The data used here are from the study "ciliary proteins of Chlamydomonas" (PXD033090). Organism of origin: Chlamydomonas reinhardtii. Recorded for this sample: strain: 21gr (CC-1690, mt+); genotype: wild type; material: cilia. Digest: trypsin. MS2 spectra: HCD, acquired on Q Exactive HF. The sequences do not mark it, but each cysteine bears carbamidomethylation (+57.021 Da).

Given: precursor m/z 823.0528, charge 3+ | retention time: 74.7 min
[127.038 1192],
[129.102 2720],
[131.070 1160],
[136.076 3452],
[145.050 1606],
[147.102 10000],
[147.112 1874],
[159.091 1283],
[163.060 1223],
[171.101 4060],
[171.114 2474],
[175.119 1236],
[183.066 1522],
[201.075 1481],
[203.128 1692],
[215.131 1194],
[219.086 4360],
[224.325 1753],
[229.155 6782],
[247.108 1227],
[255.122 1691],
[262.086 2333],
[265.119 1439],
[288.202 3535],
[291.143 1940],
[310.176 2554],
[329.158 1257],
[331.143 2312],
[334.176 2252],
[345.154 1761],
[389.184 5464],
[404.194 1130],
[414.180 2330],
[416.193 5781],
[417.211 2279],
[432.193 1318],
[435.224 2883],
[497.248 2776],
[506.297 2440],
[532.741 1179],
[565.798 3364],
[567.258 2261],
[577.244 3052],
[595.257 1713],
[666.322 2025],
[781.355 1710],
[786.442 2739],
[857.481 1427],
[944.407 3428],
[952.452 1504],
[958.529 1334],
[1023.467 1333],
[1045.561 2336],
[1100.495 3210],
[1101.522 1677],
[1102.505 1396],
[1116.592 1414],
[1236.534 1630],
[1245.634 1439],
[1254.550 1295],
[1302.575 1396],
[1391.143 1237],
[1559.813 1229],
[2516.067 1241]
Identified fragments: 147.112 [y(1)] | 310.176 [y(2)] | 506.297 [y(4)] | 666.322 [y(5)] | 781.355 [y(6)] | 944.407 [y(7)] | 1100.495 [y(9)] | 952.452 [b(9)] | 1023.467 [b(10)] | 1254.550 [b(13)] | 129.102 [y(1)-H2O] | 1236.534 [b(13)-H2O] | 136.076 [immonium Y]
Candidate: KPEQPAEGDASGSIGVYDCPVYK
Est. probability: 0.90
PTMs: only the fixed ones
Theoretical neutral mass: 2466.1373 Da
Explained intensity: 20%
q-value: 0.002
From protein: Uncharacterized protein (CHLRE_09g392282v5, A0A2K3DE97)
Protein positions: 4098-4120
Measured neutral mass: 2466.137 Da
Residues the ladder does not order: K1-D9, S11-S13, G15-V16, P20-V21